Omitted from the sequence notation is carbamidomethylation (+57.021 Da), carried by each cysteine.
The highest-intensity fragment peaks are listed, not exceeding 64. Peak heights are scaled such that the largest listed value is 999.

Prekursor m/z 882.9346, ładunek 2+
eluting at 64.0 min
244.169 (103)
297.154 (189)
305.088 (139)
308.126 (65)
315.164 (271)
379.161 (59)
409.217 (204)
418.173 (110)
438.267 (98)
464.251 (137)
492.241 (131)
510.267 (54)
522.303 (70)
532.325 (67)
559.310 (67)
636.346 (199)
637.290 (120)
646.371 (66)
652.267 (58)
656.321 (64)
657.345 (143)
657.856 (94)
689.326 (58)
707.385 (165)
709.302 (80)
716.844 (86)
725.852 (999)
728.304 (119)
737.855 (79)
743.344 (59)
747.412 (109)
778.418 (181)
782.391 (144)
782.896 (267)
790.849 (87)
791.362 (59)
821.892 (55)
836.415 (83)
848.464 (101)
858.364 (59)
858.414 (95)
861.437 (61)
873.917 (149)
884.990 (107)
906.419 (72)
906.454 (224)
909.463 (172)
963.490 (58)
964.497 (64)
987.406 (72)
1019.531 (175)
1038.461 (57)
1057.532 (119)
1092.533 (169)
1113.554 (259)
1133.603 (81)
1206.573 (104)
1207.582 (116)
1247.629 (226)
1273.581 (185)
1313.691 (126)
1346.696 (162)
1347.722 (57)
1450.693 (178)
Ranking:
1. NSLPFNEDTTNMILR (0.99)
PTMs: none
Molecular formula: C75H121N21O26S
Calculated mass: 1763.8512 Da
Mass error: +1.9 ppm
Protein: Sucrase-isomaltase, intestinal (SI, P14410)
Fragment annotation:
297.15 → b3-H2O
315.16 → b3
532.33 → y4
646.37 → y5
716.84 → y12-H2O++
725.85 → y12++
747.41 → y6
782.39 → y13++
782.90 → y13++ isotope
848.46 → y7
873.92 → precursor-H2O++
963.49 → y8
964.50 → y8 isotope
1092.53 → y9
1206.57 → y10
1207.58 → y10 isotope
1450.69 → y12
Probable second peptide in the scan: ALSGYCGFMAANLYAR/2 at m/z 882.92, with y3 409.22, b5 492.24, y4 522.30, y5 636.35, y6 707.39, y7 778.42, y8 909.46, b9 987.41, y11 1273.58

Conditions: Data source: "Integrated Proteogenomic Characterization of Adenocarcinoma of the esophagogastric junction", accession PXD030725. Derived from Homo sapiens. The protease used was trypsin. What were the spectra measured on? autoflex.